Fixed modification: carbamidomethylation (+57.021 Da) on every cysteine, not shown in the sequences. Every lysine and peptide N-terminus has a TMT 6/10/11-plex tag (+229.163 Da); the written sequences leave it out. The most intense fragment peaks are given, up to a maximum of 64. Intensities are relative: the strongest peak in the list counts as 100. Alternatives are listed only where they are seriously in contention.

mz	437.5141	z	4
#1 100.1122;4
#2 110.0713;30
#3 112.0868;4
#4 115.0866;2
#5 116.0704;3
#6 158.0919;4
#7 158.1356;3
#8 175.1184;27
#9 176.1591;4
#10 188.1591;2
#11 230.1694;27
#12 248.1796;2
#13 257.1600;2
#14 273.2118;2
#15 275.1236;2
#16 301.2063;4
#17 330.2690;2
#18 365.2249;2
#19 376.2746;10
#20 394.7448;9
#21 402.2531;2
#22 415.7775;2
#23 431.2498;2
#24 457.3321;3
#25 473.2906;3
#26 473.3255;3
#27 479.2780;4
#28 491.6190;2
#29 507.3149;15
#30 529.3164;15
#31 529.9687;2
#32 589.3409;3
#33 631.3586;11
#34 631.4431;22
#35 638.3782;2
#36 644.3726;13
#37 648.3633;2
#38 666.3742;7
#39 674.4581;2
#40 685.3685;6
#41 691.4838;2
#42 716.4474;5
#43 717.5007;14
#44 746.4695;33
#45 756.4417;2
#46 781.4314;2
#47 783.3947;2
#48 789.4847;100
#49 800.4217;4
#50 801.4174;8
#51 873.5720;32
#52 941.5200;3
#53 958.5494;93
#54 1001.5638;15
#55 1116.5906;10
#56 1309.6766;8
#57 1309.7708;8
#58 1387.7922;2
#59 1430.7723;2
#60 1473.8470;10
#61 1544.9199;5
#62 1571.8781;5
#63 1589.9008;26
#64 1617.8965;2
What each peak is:
| m/z | ion |
|---|---|
| 112.0868 | Imm-R-NH3 |
| 158.0919 | y1-NH3 |
| 175.1184 | y1 |
| 230.1694 | intact tag |
| 257.1600 | y2-NH3 |
| 365.2249 | y4-NH3++ |
| 431.2498 | y5++ |
| 457.3321 | KV internal |
| 473.2906 | KD internal |
| 631.4431 | y3 |
| 674.4581 | b2 |
| 685.3685 | KDPD internal |
| 746.4695 | y4 |
| 789.4847 | b3 |
| 941.5200 | y6-NH3 |
| 958.5494 | y6 |
| 1001.5638 | b5 |
| 1116.5906 | b6 |
| 1473.8470 | b7 |
Proposed sequence: SKDPDDKVR
How sure: 99%
Mods: only the fixed ones
Chemical formula: C67[13C]12H134N17[15N]3O23
Calculated monoisotopic mass: 1746.0244 Da
Mass error: +1.6 ppm
Bond coverage: 7 of 8
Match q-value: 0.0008
Source protein: Uncharacterized protein (NEMVEDRAFT_v1g157977, A7RFN5)
Order not shown by the fragments: S1-K2

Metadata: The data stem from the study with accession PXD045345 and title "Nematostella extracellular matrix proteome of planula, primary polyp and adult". Source species: Nematostella vectensis. Digestion protease: trypsin. Instrument: Q Exactive.